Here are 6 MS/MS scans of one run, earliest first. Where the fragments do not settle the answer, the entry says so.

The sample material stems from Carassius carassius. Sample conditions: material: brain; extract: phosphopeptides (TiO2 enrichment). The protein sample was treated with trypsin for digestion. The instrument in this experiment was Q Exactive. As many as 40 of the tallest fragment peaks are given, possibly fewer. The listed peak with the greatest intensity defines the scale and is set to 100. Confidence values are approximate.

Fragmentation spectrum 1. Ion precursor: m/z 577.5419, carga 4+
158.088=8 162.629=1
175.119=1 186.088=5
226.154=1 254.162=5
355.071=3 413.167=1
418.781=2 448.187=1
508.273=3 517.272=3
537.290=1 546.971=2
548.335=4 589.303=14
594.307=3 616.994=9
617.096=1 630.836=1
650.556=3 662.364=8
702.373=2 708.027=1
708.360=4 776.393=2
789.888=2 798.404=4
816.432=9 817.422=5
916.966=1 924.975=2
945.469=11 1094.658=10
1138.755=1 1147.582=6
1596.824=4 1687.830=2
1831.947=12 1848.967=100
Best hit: NASADPRPPVNNKENLGEQTR
Match probability: 0.90
Matched peaks: y_1 (175.119), b_2 (186.088), int. PR (254.162), y_16 3+ (616.994), y_19 3+ (708.027), y_14 2+ (798.404), y_7 (817.422), y_16-NH3 (1831.947), y_16 (1848.967)

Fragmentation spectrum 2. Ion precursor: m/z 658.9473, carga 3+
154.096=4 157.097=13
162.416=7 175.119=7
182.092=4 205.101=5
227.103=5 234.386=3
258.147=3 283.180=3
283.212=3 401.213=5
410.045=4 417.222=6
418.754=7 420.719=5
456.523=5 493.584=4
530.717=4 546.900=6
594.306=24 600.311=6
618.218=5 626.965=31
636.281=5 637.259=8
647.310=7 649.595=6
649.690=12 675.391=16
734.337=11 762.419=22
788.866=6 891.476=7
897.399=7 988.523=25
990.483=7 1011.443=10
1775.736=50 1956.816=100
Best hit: TMSNEQES[+79.9663]PESPFQKR
Match probability: 0.60
Could also be: T[+79.9663]MSNEQESPESPFQKR [0.15]; TMS[+79.9663]NEQESPESPFQKR [0.10]
These differ only in where the modification sits.
Matched peaks (first sequence): y_1 (175.119), a_2 (205.101), y_5 (675.391), y_6 (762.419), y_7 (891.476), y_8 (988.523)

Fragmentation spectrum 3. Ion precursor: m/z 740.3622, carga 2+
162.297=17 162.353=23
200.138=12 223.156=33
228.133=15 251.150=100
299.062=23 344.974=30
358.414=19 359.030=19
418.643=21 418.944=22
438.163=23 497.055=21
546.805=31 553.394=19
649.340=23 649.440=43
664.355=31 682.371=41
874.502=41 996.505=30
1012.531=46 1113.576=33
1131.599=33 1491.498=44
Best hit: HLTSS[+79.9663]PITLSTSR
Match probability: 0.60
Could also be: HLTS[+79.9663]SPITLSTSR [0.15]; HLT[+79.9663]SSPITLSTSR [0.10]
These differ only in where the modification sits.
Matched peaks (first sequence): a_2 (223.156), b_2 (251.150), y_6 (664.355), y_8 (874.502), y_11-H3PO4 (1131.599)

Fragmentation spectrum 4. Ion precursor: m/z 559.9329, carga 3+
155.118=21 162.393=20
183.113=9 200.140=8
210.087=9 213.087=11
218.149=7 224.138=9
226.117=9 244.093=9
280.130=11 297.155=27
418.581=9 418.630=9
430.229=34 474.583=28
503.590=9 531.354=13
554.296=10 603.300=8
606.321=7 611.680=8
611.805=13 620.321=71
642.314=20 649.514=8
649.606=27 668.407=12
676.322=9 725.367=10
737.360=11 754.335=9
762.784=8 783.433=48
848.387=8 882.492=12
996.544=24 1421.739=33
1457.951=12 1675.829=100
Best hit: AS[+79.9663]SLNENVDHSALLK
Match probability: 0.50
Could also be: ASS[+79.9663]LNENVDHSALLK [0.40]
These differ only in where the modification sits.
Matched peaks (first sequence): y_5 (531.354), y_10-H2O 2+ (554.296), y_11-NH3 2+ (611.805), y_11 2+ (620.321), y_6 (668.407), y_7 (783.433), y_8 (882.492), y_9 (996.544), y_13-H2O (1421.739)

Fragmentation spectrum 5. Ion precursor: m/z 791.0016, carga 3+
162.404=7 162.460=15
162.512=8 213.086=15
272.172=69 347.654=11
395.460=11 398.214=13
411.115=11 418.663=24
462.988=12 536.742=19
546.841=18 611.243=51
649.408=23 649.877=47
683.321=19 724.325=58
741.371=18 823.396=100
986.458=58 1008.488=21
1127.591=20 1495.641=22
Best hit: TDHGAEIVYQSPDISM[+15.9949]DGS[+79.9663]PR
Match probability: 0.90
Matched peaks: int. PD (213.086), y_2 (272.172), y_4-H3PO4 (398.214), y_10-H3PO4 2+ (536.742), b_6 (611.243), b_7 (724.325), b_8 (823.396), b_9 (986.458)

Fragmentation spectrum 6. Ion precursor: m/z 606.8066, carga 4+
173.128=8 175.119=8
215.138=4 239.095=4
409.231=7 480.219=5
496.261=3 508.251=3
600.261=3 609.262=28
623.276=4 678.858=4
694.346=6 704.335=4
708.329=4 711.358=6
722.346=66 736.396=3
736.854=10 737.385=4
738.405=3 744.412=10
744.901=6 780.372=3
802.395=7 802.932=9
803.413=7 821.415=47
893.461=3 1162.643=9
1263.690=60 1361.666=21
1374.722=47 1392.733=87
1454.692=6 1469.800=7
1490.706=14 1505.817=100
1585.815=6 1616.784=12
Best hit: VDHGAEIVIETLRLS[+79.9663]GGTSPHR
Match probability: 0.85
Could also be: VDHGAEIVIET[+79.9663]LRLSGGTSPHR [0.05]
These differ only in where the modification sits.
Matched peaks (first sequence): y_1 (175.119), int. TL (215.138), y_3 (409.231), b_5 (480.219), y_4 (496.261), b_6 (609.262), b_7-H2O (704.335), y_7 (711.358), b_7 (722.346), y_13-H2O 2+ (736.854), y_8-H3PO4 (780.372), y_14 2+ (802.395), b_8-H2O (803.413), b_8 (821.415), y_9-H3PO4 (893.461), y_11-H3PO4 (1162.643), y_12-H3PO4 (1263.690), y_12 (1361.666), y_13-H3PO4 (1392.733), y_13 (1490.706), y_14-H3PO4 (1505.817)